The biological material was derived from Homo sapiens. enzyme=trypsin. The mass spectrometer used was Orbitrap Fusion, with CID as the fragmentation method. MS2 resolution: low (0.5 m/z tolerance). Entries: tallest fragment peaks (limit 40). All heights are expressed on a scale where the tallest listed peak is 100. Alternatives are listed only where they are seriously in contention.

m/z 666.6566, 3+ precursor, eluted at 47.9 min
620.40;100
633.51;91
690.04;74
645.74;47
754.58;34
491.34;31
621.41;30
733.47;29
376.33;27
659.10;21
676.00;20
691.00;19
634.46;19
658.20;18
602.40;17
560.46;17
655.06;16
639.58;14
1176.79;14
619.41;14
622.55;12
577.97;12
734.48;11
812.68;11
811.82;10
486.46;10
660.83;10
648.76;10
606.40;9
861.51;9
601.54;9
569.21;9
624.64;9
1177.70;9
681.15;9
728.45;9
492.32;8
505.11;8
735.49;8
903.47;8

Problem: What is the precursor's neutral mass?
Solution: It is 1996.948 Da, since (m/z − 1.00728) × 3 gives that value.

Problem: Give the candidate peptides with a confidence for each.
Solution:
#1 [TMT6plex]-NHDGSYSM[Oxidation]QIEDK[TMT6plex] - confident, 99%

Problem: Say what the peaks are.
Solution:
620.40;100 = y3
633.51;91 = b9++
690.04;74 = b10++
645.74;47 = ?
754.58;34 = b11++
491.34;31 = y2
621.41;30 = y3 isotope
733.47;29 = y4
376.33;27 = y1
659.10;21 = ?
676.00;20 = ?
691.00;19 = ?
634.46;19 = ?
658.20;18 = ?
602.40;17 = y3-H2O
560.46;17 = b8-H2O++
655.06;16 = ?
639.58;14 = ?
1176.79;14 = ?
619.41;14 = ?
622.55;12 = ?
577.97;12 = ?
734.48;11 = y4 isotope
812.68;11 = ?
811.82;10 = b12++
486.46;10 = ?
660.83;10 = parent-H2O+++
648.76;10 = ?
606.40;9 = ?
861.51;9 = y5
601.54;9 = ?
569.21;9 = b8++
624.64;9 = ?
1177.70;9 = ?
681.15;9 = ?
728.45;9 = ?
492.32;8 = y2 isotope
505.11;8 = y6++
735.49;8 = ?
903.47;8 = b6

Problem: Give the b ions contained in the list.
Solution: b6, b8, b9, b10, b11 and b12.

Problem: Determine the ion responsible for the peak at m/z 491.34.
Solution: m/z 491.34 is assigned as y2, that is, the last 2 residues (DK), charge 1+.

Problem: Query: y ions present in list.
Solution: y1, y2, y3, y4, y5 and y6.

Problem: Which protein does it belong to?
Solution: Methylcrotonoyl-CoA carboxylase subunit alpha, mitochondrial (MCCC1, Q96RQ3), residues 569 to 581.